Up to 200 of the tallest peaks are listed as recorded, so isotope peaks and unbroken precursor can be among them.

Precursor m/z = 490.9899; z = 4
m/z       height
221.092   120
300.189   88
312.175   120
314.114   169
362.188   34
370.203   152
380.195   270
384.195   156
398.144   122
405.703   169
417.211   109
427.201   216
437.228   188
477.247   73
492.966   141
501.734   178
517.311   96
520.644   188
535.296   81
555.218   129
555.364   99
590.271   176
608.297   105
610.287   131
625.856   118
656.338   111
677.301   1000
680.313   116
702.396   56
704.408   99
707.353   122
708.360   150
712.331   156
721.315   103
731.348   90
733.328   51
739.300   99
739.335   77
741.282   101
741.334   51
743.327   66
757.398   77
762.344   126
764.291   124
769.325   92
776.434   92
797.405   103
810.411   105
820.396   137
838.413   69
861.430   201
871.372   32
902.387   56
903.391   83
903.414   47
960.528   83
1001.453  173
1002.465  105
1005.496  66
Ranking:
1) VEIHPMMYVALSYDHR (very likely, 90%)
Chemical formula: C88H133N23O24S2
Calculated monoisotopic mass: 1959.9335 Da
Precursor error: -1.5 ppm
Backbone bonds with an ion: 7 of 15
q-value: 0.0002
Precursor neutral mass: 1959.930 Da
Peaks accounted for: 312.175 = y2 | 427.201 = y3 | 590.271 = y4 | 677.301 = y5 | 861.430 = y7 | 707.353 = b6 | 1001.453 = b8 | 733.328 = y12-NH3++ | 820.396 = b7-H2O | 380.195 = internal EIH | 477.247 = internal EIHP

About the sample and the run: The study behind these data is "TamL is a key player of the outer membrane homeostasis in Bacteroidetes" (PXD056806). The sample was taken from Flavobacterium johnsoniae. Sample conditions: medium: CYE medium. Protease: trypsin. MS/MS acquired on timsTOF Pro.